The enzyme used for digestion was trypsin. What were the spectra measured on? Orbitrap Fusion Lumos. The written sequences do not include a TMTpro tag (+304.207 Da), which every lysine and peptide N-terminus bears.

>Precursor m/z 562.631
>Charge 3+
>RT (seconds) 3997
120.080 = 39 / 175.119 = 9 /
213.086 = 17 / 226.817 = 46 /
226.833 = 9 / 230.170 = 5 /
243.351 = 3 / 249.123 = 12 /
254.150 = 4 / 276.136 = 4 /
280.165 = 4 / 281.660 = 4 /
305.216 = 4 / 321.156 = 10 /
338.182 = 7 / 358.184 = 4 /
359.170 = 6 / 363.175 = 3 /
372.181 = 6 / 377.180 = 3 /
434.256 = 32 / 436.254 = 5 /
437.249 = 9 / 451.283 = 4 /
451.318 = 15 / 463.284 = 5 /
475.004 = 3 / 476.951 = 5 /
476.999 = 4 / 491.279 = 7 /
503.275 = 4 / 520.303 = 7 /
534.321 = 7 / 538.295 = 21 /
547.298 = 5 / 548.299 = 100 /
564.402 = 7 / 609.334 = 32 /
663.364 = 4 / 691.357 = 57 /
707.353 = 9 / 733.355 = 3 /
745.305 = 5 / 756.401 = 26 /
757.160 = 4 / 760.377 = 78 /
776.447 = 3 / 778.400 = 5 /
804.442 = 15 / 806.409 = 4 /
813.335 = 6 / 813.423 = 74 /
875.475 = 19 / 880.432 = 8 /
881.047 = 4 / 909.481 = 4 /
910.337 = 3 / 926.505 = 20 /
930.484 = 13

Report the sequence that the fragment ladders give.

Since the precursor at m/z 562.631 has charge 3+, its neutral mass is 1684.871 Da.

With water plus a proton (19.018) as the starting point, the y ladder from the C-terminus reads:
y1 175.119: +156.101 = R
y2 338.182: +163.063 = Y
y3 437.249: +99.067 = V
y4 538.295: +101.046 = T
y5 609.334: +71.039 = A
y6 756.401: +147.067 = F
y7 813.423: +57.022 = G
y8 926.505: +113.082 = L/I
Interval from the last y ion to the full peptide (MH+): 759.37 = an unassigned stretch

b fragments, read from the N-terminus, starting with one proton (1.007):
b1 434.256: +433.249 = E with the terminal +304.21
b2 548.299: +114.043 = N
b4 760.377: +212.078 = a gap, perhaps D + P
b6 930.484: +170.107 = a gap, perhaps A + V, or G + L/I

Combined: EN<212.078>LGFATVYR. These steps give only the mass of each gap. L stands for leucine or isoleucine, which have the same mass.

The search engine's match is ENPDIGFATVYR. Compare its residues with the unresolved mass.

The gap of 212.078 is PD, calculated 212.080.
Total: 1684.875 Da calculated, 1684.871 Da from the precursor.

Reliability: 0.99
Marked peaks:
120.080,immonium F
175.119,y1+
213.086,PD internal
276.136,GFA internal
305.216,whole tag
321.156,y2-NH3+
338.182,y2+
377.180,GFAT internal
434.256,b1+
437.249,y3+
520.303,a2+
538.295,y4+
548.299,b2+
609.334,y5+
756.401,y6+
760.377,b4+
813.423,y7+
909.481,y8-NH3+
926.505,y8+
930.484,b6+